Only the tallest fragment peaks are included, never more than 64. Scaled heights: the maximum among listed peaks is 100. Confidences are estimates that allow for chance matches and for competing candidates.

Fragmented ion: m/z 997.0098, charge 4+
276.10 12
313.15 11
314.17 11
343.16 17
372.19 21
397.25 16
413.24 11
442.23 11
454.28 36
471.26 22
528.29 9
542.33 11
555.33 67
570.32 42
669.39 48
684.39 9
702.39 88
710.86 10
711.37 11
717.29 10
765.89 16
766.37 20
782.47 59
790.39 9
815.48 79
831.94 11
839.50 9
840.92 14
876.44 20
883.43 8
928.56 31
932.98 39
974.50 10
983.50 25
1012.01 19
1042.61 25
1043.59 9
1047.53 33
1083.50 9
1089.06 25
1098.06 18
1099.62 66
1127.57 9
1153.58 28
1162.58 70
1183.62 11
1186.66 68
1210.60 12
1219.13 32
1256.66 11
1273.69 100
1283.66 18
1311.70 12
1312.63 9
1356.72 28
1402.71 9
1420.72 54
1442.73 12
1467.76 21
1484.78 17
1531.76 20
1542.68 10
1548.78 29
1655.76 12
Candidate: KQDVVVLGSQEGAMHTALTGATEIQM[Oxidation]SSGNLLFTGHLK
Assignment confidence: very low, 35%
Other candidates: KQDVVVLGSQEGAMHTALTGATEIQM[Oxidation]SSGNILFTGHLK (very low, 30%); KQDVVVIGSQEGAMHTALTGATEIQM[Oxidation]SSGNLLFTGHLK (very low, 30%)
The sequence fits with Ile and with Leu.
Neutral mass: 3984.010 Da
Fragment assignments (best match):
1273.69	y12
702.39	y6
815.48	y7
1162.58	b23++
1186.66	y11
555.33	y5
1099.62	y10
782.47	b7
1420.72	y13
669.39	b6
570.32	b5
932.98	b18++
454.28	y4
1047.53	b21++
1219.13	b24++
928.56	y8
1548.78	y14
1356.72	y13-CH4SO
1153.58	b23-H2O++
1042.61	y9
983.50	b19++
1089.06	b22-H2O++
471.26	b4
372.19	b3
766.37	y14-NH3++
1531.76	y14-NH3
876.44	b17++
1012.01	b20++
1098.06	b22++
343.16	int. QDV
1484.78	y14-CH4SO
397.25	y3
765.89	y14-H2O++
840.92	b16++
276.10	int. QM[Oxidation]
1442.73	b14
1210.60	b24-NH3++
1311.70	b13
542.33	a5
413.24	int. DVVV
442.23	int. QDVV
314.17	int. DVV
711.37	y13++ isotope
1256.66	y12-NH3
974.50	b19-H2O++
710.86	y13++
684.39	y6-H2O
839.50	b8
1402.71	y13-H2O
790.39	b15++

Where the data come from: Species in the dataset: Aedes aegypti and Dengue virus. Digested with trypsin.